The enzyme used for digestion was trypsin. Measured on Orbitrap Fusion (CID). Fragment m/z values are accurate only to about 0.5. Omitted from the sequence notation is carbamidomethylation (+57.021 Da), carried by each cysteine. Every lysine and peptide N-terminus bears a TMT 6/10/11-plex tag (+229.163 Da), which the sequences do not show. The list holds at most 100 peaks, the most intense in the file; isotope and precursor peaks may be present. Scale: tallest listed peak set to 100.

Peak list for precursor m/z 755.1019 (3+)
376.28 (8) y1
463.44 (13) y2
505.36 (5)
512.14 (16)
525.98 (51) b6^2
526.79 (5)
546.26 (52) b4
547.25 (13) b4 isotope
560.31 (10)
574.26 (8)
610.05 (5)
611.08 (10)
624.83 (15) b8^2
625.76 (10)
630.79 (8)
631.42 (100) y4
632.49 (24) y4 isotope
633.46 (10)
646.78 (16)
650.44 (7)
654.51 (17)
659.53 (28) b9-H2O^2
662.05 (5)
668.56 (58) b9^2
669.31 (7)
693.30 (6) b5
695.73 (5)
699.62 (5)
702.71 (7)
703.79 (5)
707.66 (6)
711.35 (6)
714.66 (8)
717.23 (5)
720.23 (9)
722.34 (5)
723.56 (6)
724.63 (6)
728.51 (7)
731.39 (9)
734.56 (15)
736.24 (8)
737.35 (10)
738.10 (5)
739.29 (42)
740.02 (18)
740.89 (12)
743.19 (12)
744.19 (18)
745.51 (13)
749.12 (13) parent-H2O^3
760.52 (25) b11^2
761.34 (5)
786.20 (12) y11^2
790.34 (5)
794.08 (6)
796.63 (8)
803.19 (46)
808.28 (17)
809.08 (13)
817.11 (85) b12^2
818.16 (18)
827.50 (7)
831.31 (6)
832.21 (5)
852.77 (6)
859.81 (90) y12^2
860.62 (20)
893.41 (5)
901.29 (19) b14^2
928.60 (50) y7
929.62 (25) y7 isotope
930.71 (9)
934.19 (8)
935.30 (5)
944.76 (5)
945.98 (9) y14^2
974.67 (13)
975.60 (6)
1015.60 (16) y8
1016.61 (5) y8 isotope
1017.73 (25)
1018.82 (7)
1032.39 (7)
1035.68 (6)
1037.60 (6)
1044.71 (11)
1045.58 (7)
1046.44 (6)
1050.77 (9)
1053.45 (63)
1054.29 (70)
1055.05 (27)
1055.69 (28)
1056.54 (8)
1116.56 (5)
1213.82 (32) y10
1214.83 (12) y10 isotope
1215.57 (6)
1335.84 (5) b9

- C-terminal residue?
  Lysine (K).

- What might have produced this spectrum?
  SGGDFKPTSPSLPASK
Conf.: very strong, 99%

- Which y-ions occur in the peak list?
  y1, y2, y4, y7, y8, y10, y11, y12 and y14.

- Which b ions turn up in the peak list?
  b4, b5, b6, b8, b9, b11, b12 and b14.

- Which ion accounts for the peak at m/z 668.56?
  The peak at m/z 668.56 belongs to b9^2, i.e. the first 9 residues (SGGDFKPTS), charge 2+.

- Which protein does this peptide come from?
  Sickle tail protein homolog (KIAA1217, Q5T5P2), residues 1786 to 1801.